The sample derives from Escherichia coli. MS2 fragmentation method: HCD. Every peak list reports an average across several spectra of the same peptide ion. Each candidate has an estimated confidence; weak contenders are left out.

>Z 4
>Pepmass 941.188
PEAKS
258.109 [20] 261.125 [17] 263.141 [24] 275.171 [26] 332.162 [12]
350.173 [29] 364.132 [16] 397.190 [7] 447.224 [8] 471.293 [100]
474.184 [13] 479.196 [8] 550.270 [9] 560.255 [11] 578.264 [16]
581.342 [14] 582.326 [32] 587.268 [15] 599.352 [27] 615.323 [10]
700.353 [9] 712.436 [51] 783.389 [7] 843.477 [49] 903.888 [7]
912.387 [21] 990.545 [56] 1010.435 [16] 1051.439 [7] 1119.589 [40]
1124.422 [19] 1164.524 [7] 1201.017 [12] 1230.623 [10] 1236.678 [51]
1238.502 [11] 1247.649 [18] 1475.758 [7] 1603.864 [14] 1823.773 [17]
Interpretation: YSMPVPMMNIIN[Deamidated]GGEHADN[Deamidated]NVDIQEFMIQPVGAK - 40%; else YSMPVPMMNIIN[Deamidated]GGEHADNN[Deamidated]VDIQEFMIQPVGAK - 40%; else YSMPVPMMNIINGGEHADN[Deamidated]N[Deamidated]VDIQEFMIQPVGAK - 10%
The fragments leave the site open.
Protein: Enolase (eno, P0A6P9) | Species: Escherichia coli
Ion assignments (top candidate):
275.171,y3+
471.293,y5+
599.352,y6+
712.436,y7+
843.477,y8+
990.545,y9+
1119.589,y10+
1247.649,y11+
1475.758,y13+
479.196,b4+
578.264,b5+
1051.439,b9+
1164.524,b10+
582.326,y6-NH3+
1230.623,y11-NH3+
615.323,y11-H2O++
364.132,b3-H2O+
560.255,b5-H2O+
550.270,a5+
258.109,QE internal
474.184,PMMN internal
587.268,PMMNI internal
700.353,PMMNII internal